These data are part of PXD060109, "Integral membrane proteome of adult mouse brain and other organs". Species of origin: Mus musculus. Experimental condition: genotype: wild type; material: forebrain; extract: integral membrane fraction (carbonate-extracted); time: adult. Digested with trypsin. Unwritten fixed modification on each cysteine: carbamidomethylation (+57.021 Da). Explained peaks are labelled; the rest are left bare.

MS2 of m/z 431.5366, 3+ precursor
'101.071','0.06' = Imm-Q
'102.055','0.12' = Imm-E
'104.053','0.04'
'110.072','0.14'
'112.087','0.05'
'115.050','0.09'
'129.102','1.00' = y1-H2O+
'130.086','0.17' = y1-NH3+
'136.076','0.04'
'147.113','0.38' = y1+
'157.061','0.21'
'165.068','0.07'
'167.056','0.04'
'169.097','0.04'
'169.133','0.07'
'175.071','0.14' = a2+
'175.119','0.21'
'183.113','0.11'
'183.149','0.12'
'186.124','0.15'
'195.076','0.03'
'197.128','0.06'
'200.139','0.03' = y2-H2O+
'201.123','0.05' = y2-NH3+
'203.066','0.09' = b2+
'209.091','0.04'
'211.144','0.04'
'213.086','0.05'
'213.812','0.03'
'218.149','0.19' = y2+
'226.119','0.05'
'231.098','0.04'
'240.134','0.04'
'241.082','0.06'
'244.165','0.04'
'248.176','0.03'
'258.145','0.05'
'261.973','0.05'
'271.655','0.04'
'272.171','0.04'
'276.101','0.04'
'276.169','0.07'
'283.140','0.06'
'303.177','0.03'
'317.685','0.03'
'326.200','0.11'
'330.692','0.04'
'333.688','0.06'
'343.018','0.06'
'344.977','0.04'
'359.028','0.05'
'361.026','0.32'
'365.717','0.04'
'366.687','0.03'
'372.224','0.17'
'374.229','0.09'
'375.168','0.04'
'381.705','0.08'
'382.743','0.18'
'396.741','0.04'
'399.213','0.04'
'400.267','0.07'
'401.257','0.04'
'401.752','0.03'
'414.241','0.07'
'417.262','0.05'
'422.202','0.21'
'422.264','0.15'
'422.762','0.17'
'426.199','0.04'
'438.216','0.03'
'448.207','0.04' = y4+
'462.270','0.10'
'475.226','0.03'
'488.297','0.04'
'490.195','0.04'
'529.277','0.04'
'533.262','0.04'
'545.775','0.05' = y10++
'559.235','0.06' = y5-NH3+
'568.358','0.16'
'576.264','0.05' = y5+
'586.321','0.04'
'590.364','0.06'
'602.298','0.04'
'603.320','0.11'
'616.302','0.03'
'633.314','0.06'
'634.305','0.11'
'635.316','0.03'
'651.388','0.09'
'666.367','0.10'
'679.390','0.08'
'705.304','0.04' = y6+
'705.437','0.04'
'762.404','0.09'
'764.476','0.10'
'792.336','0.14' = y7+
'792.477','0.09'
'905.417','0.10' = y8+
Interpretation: SDGKISEQS[Formyl]DAK (confidence 90%)
Modified residues: formylation on S9
Elemental formula: C51H85N15O24
Calculated monoisotopic mass: 1291.5892 Da
Precursor mass error: -0.9 ppm
Bond coverage: 8 of 11
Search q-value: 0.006
Protein: ATP synthase F(1) complex subunit alpha, mitochondrial (Atp5f1a, Q03265)
Protein positions: 528-539
Stretches of unproven order: S1-D2, G3-K4, S9-D10